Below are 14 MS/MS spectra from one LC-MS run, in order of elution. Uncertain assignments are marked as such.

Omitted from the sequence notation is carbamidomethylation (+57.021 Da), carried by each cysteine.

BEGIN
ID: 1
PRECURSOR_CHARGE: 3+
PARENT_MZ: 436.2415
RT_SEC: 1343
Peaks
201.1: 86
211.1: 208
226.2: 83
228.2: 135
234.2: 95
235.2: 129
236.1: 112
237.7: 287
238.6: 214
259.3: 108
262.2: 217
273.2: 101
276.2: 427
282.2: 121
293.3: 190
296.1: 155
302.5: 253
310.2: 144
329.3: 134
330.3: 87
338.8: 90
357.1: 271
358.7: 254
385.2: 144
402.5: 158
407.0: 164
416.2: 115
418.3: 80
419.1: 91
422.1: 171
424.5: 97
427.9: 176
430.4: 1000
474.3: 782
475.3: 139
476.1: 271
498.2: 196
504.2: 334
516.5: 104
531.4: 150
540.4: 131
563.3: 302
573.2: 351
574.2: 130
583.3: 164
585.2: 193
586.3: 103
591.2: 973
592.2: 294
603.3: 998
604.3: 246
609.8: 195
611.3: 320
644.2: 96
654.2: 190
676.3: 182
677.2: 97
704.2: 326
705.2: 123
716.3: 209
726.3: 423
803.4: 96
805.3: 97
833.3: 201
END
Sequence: AREFSLEK[Butyryl]TR 90%
PTMs: butyrylation on K8
Chemical formula: C57H95N17O18
Protein match: Elongation factor G (fusA, P80868)
Peak assignments:
* 211.1 = b2-NH3
* 237.7 = y3²⁺
* 276.2 = y2
* 296.1 = b5²⁺
* 357.1 = b3
* 358.7 = y5²⁺
* 430.4 = precursor-H2O³⁺
* 474.3 = y3
* 475.3 = y3 iso1
* 504.2 = b4
* 540.4 = y8²⁺
* 573.2 = b5-H2O
* 574.2 = b5-H2O iso1
* 585.2 = y4-H2O
* 591.2 = b5
* 592.2 = b5 iso1
* 603.3 = y4
* 604.3 = y4 iso1
* 704.2 = b6
* 705.2 = b6 iso1
* 716.3 = y5
* 803.4 = y6
* 833.3 = b7

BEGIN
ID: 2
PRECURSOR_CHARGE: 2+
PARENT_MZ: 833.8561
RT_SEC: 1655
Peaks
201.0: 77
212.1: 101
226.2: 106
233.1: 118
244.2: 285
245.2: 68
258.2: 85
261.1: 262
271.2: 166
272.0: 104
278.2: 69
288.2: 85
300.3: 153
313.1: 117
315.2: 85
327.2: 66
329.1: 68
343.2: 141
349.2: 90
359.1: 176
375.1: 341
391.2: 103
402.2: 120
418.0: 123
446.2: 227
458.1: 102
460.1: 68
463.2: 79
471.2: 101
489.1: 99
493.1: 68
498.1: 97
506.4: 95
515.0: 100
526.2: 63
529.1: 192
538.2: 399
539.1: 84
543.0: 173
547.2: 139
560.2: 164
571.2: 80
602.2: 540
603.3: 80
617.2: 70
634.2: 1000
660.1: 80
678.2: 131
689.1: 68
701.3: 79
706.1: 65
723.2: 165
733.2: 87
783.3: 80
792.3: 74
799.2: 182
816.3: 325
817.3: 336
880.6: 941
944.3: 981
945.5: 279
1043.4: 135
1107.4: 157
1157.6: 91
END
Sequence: MENANYPNMPNM[Oxidation]PK 99%
PTMs: oxidation on M12
Chemical formula: C69H107N19O23S3
Protein match: SpoIVD-associated factor A (safA, O32062)
Peak assignments:
* 226.2 = y2-H2O
* 233.1 = a2
* 244.2 = y2
* 261.1 = b2
* 375.1 = b3
* 391.2 = y3
* 418.0 = a4
* 446.2 = b4
* 560.2 = b5
* 602.2 = y5
* 603.3 = y5 iso1
* 706.1 = b6-NH3
* 723.2 = b6
* 733.2 = y6
* 792.3 = a7
* 944.3 = y8
* 945.5 = y8 iso1
* 1107.4 = y9

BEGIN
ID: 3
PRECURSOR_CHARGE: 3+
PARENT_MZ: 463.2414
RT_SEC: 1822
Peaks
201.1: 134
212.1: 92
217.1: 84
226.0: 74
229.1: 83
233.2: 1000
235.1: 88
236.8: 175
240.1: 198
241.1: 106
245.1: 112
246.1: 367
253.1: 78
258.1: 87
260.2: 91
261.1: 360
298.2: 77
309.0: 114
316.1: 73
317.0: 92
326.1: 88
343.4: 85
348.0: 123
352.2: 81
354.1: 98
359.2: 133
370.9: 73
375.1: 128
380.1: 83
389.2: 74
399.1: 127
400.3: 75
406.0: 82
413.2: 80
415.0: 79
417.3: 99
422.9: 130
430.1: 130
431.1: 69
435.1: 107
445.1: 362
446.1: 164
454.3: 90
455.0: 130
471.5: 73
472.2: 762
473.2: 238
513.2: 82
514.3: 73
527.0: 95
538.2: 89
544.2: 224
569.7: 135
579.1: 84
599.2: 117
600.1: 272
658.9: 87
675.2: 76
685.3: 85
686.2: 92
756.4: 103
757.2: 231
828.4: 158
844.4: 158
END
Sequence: AFT[Dehydrated]QNPFKPEAR 70%
Peak assignments:
* 229.1 = y2-NH3
* 246.1 = y2
* 375.1 = y3
* 422.9 = y7²⁺
* 430.1 = b4
* 472.2 = y4
* 473.2 = y4 iso1
* 544.2 = b5
* 658.9 = y11²⁺
* 844.4 = y7

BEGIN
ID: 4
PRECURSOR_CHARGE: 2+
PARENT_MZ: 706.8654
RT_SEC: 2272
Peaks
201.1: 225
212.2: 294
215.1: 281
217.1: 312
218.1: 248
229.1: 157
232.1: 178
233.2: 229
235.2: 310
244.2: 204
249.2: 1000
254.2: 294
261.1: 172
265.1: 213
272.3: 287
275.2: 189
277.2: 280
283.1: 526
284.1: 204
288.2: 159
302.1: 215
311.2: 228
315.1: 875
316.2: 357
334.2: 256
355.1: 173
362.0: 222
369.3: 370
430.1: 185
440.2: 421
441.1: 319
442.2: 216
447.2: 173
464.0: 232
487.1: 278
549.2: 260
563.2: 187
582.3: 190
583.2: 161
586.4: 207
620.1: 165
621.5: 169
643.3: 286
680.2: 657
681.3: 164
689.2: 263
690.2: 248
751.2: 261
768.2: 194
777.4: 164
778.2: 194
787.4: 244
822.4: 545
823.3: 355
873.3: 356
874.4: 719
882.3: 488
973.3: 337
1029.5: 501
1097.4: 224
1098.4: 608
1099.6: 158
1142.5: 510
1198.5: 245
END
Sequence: LTGTSMAAPHVSGAL 50%
Peak assignments:
* 215.1 = b2
* 244.2 = a3
* 254.2 = b3-H2O
* 272.3 = b3
* 355.1 = b4-H2O
* 563.2 = a6
* 680.2 = y7
* 681.3 = y7 iso1
* 751.2 = y8
* 822.4 = y9
* 823.3 = y9 iso1
* 1198.5 = y13

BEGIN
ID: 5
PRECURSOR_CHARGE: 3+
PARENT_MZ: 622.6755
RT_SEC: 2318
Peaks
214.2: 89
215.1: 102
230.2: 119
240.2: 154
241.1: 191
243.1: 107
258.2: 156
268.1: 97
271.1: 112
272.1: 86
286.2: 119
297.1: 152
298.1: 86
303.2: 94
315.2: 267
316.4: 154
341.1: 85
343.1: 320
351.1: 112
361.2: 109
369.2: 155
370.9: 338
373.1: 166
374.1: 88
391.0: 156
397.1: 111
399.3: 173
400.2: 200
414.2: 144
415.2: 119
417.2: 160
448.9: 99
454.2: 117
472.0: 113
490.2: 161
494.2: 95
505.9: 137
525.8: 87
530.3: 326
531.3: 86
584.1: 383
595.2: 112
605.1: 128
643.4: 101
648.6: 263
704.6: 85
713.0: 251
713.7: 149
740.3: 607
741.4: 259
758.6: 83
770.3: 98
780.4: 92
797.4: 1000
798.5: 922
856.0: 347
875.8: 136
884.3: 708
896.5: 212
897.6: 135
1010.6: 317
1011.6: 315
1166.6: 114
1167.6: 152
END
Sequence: VGN[Deamidated]GLEEGVNVGPIINKR 50%; alternatively VGNGLEEGVN[Deamidated]VGPIINKR 35%
The doubt is over which residue is modified.
Protein match: Succinate-semialdehyde dehydrogenase [NADP(+)] (gabD, P94428)
Peak assignments for the leading candidate:
* 286.2 = y2-NH3 or b6²⁺
* 303.2 = y2
* 370.9 = y6²⁺ or y10³⁺
* 400.2 = y3-NH3
* 414.2 = a5
* 417.2 = y3
* 448.9 = y8²⁺
* 505.9 = y9²⁺
* 530.3 = y4
* 531.3 = y4 iso1
* 584.1 = y11²⁺
* 643.4 = y5
* 648.6 = y12²⁺
* 713.0 = y13²⁺
* 740.3 = y6
* 741.4 = y6 iso1
* 780.4 = y7-NH3
* 797.4 = y7
* 884.3 = y17²⁺
* 896.5 = y8
* 897.6 = y8 iso1
* 1010.6 = y9
* 1166.6 = y11

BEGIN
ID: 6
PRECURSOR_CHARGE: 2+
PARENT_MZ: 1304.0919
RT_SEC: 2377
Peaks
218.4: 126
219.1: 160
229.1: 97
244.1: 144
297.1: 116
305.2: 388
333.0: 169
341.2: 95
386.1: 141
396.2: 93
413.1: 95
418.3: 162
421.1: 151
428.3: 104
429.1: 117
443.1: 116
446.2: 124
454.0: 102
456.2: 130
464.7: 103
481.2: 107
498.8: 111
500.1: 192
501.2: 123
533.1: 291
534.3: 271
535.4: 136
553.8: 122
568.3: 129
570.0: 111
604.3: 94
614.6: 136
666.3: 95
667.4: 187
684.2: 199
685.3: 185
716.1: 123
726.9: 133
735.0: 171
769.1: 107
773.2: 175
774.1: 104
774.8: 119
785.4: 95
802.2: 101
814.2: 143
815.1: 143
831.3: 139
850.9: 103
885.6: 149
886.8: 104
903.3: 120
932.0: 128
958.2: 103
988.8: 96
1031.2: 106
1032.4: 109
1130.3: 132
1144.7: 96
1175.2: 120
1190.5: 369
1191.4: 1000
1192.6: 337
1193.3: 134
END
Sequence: ALDQANAM[Oxidation]AELNSAPQDDMADLSAK with an M+1 precursor 95%
PTMs: oxidation on M8
Chemical formula: C105H172N30O43S2
Protein match: Phage shock protein A homolog (ydjF, P54617)
Peak assignments:
* 305.2 = y3
* 418.3 = y4
* 428.3 = b4
* 481.2 = b5-H2O
* 533.1 = y5
* 604.3 = y6
* 666.3 = b7-H2O
* 667.4 = b7-NH3
* 684.2 = b7
* 814.2 = b8-NH3
* 831.3 = b8
* 1031.2 = b10
* 1190.5 = y11

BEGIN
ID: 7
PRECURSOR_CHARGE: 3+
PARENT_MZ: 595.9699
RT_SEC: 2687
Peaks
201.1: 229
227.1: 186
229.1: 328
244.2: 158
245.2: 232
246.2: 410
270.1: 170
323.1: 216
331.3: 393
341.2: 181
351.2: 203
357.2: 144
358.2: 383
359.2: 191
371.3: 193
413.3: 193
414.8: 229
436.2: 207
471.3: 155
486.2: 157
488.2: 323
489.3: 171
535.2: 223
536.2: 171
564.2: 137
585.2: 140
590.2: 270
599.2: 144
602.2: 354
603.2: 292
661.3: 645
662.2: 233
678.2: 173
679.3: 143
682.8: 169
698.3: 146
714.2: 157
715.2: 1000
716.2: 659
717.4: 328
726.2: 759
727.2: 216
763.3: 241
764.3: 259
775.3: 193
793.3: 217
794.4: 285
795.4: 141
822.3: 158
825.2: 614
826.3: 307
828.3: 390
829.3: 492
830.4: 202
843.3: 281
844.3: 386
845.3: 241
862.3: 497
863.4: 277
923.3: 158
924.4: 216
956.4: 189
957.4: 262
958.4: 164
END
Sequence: not identified

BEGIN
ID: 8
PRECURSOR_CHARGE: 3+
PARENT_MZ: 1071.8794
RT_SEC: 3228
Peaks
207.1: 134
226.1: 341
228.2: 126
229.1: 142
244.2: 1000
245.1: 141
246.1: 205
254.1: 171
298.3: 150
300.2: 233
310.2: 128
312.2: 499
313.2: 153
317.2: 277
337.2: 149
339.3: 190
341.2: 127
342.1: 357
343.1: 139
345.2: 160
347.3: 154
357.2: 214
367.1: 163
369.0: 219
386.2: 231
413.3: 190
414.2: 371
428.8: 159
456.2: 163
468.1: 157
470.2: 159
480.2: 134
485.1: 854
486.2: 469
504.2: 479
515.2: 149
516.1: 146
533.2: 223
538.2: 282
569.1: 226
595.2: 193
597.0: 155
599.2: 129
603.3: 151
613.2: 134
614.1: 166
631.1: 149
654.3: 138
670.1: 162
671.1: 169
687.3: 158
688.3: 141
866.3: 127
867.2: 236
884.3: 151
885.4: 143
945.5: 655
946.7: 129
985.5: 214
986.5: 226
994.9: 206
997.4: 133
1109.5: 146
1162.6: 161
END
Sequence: QGMNAEGPVIIDVPVDYSDNIN[Deamidated]LASDKLPK 30%; alternatively QGMNAEGPVIIDVPVDYSDN[Deamidated]INLASDKLPK 30%; alternatively QGMNAEGPVIIDVPVDYSDNINLASDKLPK with an M+1 precursor 20%
Protein match: Acetolactate synthase (alsS, Q04789)
Peak assignments for the leading candidate:
* 226.1 = y2-H2O
* 244.2 = y2
* 317.2 = b3
* 339.3 = y3-H2O
* 357.2 = y3
* 414.2 = b4-NH3
* 485.1 = y4
* 614.1 = b6-NH3
* 631.1 = b6
* 687.3 = y6
* 866.3 = b9-H2O
* 884.3 = b9
* 945.5 = y17²⁺
* 986.5 = y9
* 994.9 = y18²⁺
* 997.4 = b10
* 1109.5 = y20²⁺

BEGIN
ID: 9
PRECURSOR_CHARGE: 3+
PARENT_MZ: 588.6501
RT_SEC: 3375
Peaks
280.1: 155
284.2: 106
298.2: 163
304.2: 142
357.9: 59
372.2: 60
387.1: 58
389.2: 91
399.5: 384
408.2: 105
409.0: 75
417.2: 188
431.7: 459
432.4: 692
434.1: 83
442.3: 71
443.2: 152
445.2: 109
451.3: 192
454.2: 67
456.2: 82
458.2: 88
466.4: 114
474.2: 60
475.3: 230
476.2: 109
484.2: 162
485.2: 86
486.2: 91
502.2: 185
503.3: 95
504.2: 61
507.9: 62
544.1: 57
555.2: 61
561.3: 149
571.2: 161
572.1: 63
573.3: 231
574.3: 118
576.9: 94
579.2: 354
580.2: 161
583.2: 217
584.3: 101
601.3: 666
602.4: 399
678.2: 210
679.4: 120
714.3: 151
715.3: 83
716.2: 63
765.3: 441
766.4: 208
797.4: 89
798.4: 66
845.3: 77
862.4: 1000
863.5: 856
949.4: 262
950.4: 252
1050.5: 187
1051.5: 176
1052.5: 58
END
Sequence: PSLFGVITSPSVQFER 99%
PTMs: none
Chemical formula: C81H126N20O24
Protein match: Membrane protein YknW (yknW, O31709)
Peak assignments:
* 280.1 = b3-H2O
* 298.2 = b3
* 304.2 = y2
* 399.5 = b8-H2O²⁺
* 408.2 = b8²⁺
* 417.2 = a4
* 431.7 = y7²⁺
* 434.1 = y3-NH3
* 445.2 = b4
* 451.3 = y3
* 474.2 = a5
* 475.3 = y8²⁺
* 484.2 = b5-H2O
* 502.2 = b5
* 561.3 = y4-H2O
* 573.3 = a6 or y10-H2O²⁺
* 579.2 = y4
* 580.2 = y4 iso1
* 601.3 = b6
* 678.2 = y5
* 679.4 = y5 iso1
* 714.3 = b7
* 715.3 = b7 iso1
* 765.3 = y6
* 766.4 = y6 iso1
* 797.4 = b8-H2O
* 845.3 = y7-NH3
* 862.4 = y7
* 949.4 = y8
* 1050.5 = y9

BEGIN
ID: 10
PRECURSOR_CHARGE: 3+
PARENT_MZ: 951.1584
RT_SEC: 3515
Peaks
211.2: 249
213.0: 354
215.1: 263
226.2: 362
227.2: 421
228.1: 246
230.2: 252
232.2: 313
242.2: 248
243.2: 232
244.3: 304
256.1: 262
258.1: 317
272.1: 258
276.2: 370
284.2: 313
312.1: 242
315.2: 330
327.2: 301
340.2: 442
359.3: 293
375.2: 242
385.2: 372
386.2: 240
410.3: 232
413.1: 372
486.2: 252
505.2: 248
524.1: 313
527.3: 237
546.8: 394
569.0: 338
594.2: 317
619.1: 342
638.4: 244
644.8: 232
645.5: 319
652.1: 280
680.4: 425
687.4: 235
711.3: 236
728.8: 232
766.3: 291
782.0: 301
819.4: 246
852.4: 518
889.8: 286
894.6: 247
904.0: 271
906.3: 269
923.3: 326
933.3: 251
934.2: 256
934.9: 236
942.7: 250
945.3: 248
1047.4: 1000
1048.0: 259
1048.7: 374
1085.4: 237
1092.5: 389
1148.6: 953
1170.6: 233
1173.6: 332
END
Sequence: ILTEHLNIFVGLTDEAQ[Deamidated]HAEIMVEK 55%; alternatively GDPPKEDLPDAEIVNLTPGTMLYLPR 5%; alternatively ILTEHLN[Deamidated]IFVGLTDEAQHAEIMVEK 5%
Peak assignments for the leading candidate:
* 227.2 = b2
* 276.2 = y2
* 375.2 = y3
* 410.3 = y7²⁺
* 594.2 = b5
* 619.1 = y5
* 819.4 = y7
* 945.3 = precursor-H2O³⁺
* 1085.4 = y9
* 1173.6 = b21²⁺

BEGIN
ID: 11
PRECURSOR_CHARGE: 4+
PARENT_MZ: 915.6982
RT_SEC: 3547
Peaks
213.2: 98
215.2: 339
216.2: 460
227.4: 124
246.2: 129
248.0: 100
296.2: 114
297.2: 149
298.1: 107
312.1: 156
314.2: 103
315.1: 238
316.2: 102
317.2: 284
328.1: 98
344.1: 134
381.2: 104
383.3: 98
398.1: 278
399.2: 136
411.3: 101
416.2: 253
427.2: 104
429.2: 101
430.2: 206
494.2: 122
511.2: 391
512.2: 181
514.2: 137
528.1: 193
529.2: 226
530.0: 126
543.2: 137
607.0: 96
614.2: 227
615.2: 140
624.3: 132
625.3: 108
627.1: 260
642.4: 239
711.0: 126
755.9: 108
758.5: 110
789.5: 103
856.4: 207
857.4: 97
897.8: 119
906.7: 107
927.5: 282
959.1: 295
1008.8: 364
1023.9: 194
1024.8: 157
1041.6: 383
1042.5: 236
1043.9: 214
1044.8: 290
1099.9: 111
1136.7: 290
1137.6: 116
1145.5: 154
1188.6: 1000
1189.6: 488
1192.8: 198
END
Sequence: no confident match

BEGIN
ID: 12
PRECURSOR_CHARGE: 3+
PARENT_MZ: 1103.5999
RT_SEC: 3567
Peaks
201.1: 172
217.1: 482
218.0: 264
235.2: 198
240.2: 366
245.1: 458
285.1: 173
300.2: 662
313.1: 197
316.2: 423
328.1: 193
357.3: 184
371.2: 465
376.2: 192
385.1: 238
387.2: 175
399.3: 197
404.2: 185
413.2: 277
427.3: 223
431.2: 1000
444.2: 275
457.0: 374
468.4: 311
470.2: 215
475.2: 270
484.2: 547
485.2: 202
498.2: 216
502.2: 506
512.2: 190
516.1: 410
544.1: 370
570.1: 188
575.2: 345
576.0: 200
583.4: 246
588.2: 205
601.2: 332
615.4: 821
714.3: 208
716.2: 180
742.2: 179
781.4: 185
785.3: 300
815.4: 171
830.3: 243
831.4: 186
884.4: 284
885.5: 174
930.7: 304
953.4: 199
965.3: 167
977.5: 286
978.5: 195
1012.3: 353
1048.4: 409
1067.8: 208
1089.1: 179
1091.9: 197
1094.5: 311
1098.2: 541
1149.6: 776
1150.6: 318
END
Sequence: RVTPLATITNLTSGGFSTEIVHQVLNNPTAR with an M+1 precursor 90%
PTMs: none
Chemical formula: C144H239N43O46
Protein match: Putative sporulation-specific glycosylase YdhD (ydhD, O05495)
Peak assignments:
* 357.3 = b3
* 444.2 = y4
* 575.2 = y10²⁺
* 785.3 = y7
* 815.4 = b16²⁺
* 884.4 = y8
* 885.5 = y8 iso1
* 953.4 = b9
* 1012.3 = y9
* 1149.6 = y10
* 1150.6 = y10 iso1

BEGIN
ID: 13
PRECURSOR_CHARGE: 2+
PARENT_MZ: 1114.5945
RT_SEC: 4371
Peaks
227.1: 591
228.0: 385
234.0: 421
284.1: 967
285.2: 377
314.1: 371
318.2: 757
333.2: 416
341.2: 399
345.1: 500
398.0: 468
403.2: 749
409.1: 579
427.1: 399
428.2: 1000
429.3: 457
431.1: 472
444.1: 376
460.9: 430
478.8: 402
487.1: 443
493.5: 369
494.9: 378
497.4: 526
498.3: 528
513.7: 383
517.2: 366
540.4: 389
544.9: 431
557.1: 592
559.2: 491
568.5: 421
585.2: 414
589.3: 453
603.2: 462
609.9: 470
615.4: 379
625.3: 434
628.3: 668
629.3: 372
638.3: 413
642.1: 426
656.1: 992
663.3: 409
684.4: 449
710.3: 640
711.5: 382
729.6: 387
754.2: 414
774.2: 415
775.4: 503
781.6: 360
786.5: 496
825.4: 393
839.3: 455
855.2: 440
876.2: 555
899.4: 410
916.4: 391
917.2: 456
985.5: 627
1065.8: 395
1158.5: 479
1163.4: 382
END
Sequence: IGFIGTGNMGTILIESFIESK with an M+1 precursor 65%
Peak assignments:
* 234.0 = y2
* 318.2 = b3
* 431.1 = b4
* 589.3 = b6
* 710.3 = y6
* 839.3 = y7

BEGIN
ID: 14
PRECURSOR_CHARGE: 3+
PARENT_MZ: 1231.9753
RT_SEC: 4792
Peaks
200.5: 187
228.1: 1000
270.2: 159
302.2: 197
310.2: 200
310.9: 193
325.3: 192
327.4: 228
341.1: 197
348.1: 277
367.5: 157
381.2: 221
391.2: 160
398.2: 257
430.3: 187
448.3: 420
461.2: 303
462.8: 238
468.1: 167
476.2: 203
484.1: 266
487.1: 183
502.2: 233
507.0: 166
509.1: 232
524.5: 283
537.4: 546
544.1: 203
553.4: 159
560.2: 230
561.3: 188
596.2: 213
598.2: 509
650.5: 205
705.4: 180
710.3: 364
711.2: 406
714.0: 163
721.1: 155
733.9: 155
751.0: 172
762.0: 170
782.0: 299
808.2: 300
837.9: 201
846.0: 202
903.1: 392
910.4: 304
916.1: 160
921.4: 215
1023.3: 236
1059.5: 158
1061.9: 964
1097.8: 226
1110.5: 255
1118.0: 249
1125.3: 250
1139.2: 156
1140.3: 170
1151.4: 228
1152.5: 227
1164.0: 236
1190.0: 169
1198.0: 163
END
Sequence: NIVAAELADSCEVQLAYAIGVAQPVSISINTFGSGK with an M+1 precursor 90%
PTMs: only the fixed ones
Chemical formula: C162H262N42O54S
Peak assignments:
* 228.1 = b2
* 348.1 = y4
* 398.2 = b4
* 596.2 = y6
* 598.2 = b6
* 710.3 = y7
* 910.4 = y9
* 1110.5 = y11

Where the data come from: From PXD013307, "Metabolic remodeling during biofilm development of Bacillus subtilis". Organism: Bacillus subtilis subsp. subtilis NCIB 3610 = ATCC 6051 = DSM 10. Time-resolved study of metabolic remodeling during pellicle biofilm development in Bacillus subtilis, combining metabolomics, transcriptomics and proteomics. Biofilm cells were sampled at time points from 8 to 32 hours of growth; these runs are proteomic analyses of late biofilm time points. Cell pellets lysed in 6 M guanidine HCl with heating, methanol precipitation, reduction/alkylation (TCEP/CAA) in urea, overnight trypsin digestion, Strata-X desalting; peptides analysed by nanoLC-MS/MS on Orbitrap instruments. The sample: strain: NCIB 3610; material: pellicle biofilm cells; time: 32 h. The protein sample was treated with trypsin for digestion. The experiment used HCD for fragmentation. The fragment scans are low resolution (about ±0.5 m/z).